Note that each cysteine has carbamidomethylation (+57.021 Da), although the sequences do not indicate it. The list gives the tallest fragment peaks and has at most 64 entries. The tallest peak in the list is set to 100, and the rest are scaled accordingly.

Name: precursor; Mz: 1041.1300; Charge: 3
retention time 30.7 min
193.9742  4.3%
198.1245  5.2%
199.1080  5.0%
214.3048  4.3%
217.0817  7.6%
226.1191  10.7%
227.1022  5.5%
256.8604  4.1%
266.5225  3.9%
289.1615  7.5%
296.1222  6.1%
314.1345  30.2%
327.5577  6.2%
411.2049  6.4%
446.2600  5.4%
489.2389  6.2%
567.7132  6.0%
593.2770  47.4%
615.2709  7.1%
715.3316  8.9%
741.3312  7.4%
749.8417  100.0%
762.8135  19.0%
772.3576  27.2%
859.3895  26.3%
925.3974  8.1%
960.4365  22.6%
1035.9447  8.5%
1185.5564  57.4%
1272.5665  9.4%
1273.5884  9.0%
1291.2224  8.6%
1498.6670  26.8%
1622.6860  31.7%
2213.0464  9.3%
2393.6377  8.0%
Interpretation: SSEEVDGQHPAQEEVPESPQTSGPEAENR selected as M+1 (fairly high, 90%)
PTMs: none; Monoisotopic mass: 3119.3552 Da; Share of listed intensity explained: 79%; Bond coverage: 9 of 28; Source protein: CapZ-interacting protein (RCSD1, Q6JBY9); Residues: 267-295; Residues whose order the peaks leave open: S1-V15, P16-E17, P19-Q20, P24-E25, A26-E27, N28-R29
Interpreted peaks: y2+ 289.1615, y4+ 489.2389, y6+ 715.3316, y7+ 772.3576, y8+ 859.3895, y9+ 960.4365, y11+ 1185.5564, y11++ 593.2770, y12+ 1272.5665, y14+ 1498.6670, y14++ 749.8417, b15+ 1622.6860, y14-NH3++ 741.3312, PQ-CO internal 198.1245, PE-CO internal 199.1080, SE internal 217.0817, PQ internal 226.1191, PE internal 227.1022, PES-H2O internal 296.1222, PES internal 314.1345

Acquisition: The sample originates from Homo sapiens. Digest: trypsin. The fragments were produced by HCD.